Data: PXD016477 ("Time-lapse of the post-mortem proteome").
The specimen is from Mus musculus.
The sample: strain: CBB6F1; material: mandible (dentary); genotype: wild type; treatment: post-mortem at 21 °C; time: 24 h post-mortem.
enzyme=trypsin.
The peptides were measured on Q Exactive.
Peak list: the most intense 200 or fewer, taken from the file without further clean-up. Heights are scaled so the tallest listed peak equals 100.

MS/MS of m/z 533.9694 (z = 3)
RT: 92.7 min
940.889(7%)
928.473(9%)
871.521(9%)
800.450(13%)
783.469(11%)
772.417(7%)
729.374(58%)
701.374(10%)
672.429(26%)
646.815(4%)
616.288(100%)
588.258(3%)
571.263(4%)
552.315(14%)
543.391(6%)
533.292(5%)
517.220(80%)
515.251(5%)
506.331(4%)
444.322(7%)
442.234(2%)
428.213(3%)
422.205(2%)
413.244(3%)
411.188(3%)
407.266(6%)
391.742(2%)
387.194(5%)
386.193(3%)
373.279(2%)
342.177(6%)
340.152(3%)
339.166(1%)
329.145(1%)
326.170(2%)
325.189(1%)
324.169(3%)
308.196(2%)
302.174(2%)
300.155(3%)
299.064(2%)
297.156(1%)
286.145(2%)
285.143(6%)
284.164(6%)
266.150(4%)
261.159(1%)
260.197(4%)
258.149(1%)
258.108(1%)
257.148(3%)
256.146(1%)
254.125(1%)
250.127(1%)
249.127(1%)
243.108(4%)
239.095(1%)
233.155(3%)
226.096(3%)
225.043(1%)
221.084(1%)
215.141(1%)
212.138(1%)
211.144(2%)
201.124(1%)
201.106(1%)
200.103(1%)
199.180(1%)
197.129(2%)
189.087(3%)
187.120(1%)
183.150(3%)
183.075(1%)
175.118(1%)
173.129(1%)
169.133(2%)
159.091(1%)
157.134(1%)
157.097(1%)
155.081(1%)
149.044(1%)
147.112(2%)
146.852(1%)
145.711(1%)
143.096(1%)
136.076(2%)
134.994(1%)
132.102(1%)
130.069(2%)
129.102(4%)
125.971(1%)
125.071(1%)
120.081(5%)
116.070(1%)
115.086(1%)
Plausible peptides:
- NRMDVLAQEVALLK: 0.99
PTMs: none
Calculated monoisotopic mass: 1598.8814 Da
Precursor mass error: +3.1 ppm
Share of listed intensity explained: 67%
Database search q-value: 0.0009
Protein: Tetranectin (Clec3b, P43025)
Protein's organism: Mus musculus
Observed mass: 1598.886 Da
Assigned peaks: y1-H2O at 129.102, y1 at 147.112, int(AQ) at 200.103, int(AQ) isotope at 201.106, b2-NH3 at 254.125, int(QE) at 258.108, y2 at 260.197, int(EVA) at 300.155, int(AQE) at 329.145, y3 at 373.279, y7-H2O++ at 391.742, int(AQEV) at 428.213, y4 at 444.322, b4 at 517.220, y5 at 543.391, b5 at 616.288, y6 at 672.429, a6 at 701.374, b6 at 729.374, y7-NH3 at 783.469, parent++ at 800.450, y8 at 871.521, b8 at 928.473